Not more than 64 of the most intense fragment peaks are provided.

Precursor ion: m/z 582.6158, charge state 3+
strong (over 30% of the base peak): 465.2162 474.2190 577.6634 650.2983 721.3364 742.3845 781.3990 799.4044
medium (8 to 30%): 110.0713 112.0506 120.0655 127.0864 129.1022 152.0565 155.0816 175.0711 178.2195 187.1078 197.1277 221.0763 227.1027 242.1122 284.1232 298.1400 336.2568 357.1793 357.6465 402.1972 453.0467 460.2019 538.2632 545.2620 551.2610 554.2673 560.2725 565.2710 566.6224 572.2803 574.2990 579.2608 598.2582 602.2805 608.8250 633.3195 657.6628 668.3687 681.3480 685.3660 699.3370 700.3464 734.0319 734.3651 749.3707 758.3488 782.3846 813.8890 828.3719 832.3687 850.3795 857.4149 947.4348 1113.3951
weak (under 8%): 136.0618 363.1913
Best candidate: ESRAQLGGPEAAKSDET
How sure: very high
Alternative assignments: n/a
PTMs: none | Chemical formula: C70H116N22O30 | Precursor mass error: +1.6 ppm | Measured neutral mass: 1744.826 Da | Order not shown by the fragments: E1-Q5, K13-D15
Fragment ions:
799.4044  b8+
721.3364  y7+
742.3845  b7+
474.2190  y9++
650.2983  y6+
465.2162  y9-H2O++
781.3990  b8-H2O+
572.2803  b5+
947.4348  y9+
120.0655  y1+
685.3660  b6+
832.3687  y8-H2O+
127.0864  internal GP-CO
813.8890  b16++
579.2608  y5+
155.0816  internal GP
554.2673  b5-H2O+
850.3795  y8+
749.3707  b15++
284.1232  internal GPE
227.1027  internal PE
460.2019  internal KSDE
402.1972  internal AKSD
782.3846  b8-NH3+
298.1400  internal PEA

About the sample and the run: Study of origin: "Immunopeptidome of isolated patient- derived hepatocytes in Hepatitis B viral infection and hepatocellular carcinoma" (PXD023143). Organism of origin: Homo sapiens. Sample conditions: extract: HLA-I bound peptides (immunoprecipitation). Digestion: none; peptides measured without protease treatment. Which instrument and fragmentation? Orbitrap Fusion Lumos and HCD.